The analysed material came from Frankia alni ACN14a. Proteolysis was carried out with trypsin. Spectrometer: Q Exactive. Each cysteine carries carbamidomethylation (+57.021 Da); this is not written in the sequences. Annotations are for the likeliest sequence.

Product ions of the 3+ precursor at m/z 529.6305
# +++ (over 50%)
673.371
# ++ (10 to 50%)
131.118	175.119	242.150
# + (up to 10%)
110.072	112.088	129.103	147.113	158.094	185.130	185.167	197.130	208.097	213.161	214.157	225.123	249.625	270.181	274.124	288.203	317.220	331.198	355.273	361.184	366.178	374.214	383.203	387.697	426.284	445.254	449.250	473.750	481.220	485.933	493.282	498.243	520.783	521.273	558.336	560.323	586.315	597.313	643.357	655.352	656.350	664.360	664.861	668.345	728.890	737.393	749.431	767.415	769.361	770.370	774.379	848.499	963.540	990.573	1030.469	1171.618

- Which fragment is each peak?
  [(175.119, "y1 +R"), (361.184, "y3 +AD"), (498.243, "y4 +H"), (249.625, "y4 2+"), (597.313, "y5 +V"), (668.345, "y6 +A"), (767.415, "y7 +V"), (963.540, "y9 +PV"), (560.323, "y10 2+ +R"), (673.371, "y12 2+ +PE"), (449.250, "y12 3+"), (737.393, "y13 2+ +Q"), (242.150, "b2 +LQ"), (990.573, "b9"), (158.094, "y1-NH3"), (481.220, "y4-NH3"), (664.360, "y12-H2O 2+"), (664.861, "y12-NH3 2+"), (728.890, "y13-NH3 2+"), (225.123, "b2-NH3"), (214.157, "a2"), (197.130, "int PV"), (270.181, "int VVA"), (383.203, "int PER"), (110.072, "immonium H"), (112.088, "immonium R-NH3")]

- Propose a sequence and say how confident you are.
  LQPERPVVAVHADR [99%]
Probable second peptide in the scan: RVAVCGGSGGELAGAAR, 3+, precursor 529.94. Ions: y4 374.214, b4 426.284, y5 445.254, y6 558.336, b5 586.315, b11 1030.469